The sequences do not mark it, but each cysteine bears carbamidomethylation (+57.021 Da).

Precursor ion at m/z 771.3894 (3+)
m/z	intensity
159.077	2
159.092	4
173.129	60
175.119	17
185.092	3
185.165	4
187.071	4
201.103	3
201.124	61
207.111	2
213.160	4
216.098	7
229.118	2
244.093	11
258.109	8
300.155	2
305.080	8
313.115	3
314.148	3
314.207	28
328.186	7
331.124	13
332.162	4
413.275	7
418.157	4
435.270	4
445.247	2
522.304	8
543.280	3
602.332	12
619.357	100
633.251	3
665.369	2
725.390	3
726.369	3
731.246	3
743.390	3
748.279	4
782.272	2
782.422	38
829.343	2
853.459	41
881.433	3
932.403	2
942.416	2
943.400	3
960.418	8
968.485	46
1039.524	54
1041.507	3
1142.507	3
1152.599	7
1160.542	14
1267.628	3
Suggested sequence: TVLVDNTSSQDIADAYPSFLR, probability 99%
PTMs: none
Intensity explained: 90%
Cleavages seen: 14 of 20
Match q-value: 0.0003
Source protein: Homoserine dehydrogenase (SMACR_06351, A0A8S8ZYU5)
Order not fixed by the main ion series: T1-V2, D5-T7, S8-Q10, F19-L20
Peaks accounted for: 175.12: y1, 435.27: y3, 522.30: y4, 619.36: y5, 782.42: y6, 853.46: y7, 968.49: y8, 1039.52: y9, 1152.60: y10, 1267.63: y11, 201.12: b2, 314.21: b3, 413.28: b4, 743.39: b7, 1160.54: b11, 602.33: y5-NH3, 725.39: b7-H2O, 726.37: b7-NH3, 173.13: a2, 159.08: internal-AD-CO, 185.09: internal-PS, 185.17: internal-VL-CO, 187.07: internal-AD, 213.16: internal-VL, 216.10: internal-NT, 229.12: internal-DI, 244.09: internal-QD, 258.11: internal-ADA, 300.16: internal-DIA, 313.12: internal-DNT-H2O, 328.19: internal-LVD, 331.12: internal-DNT, 332.16: internal-AYP, 418.16: internal-DNTS, 445.25: internal-PSFL

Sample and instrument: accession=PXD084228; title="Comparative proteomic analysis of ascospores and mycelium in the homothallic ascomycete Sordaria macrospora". This sample is of Sordaria macrospora origin. Experimental condition: genotype: wild type; medium: SWG medium. The digest was prepared with trypsin. Instrument: Q Exactive HF; fragmentation: HCD.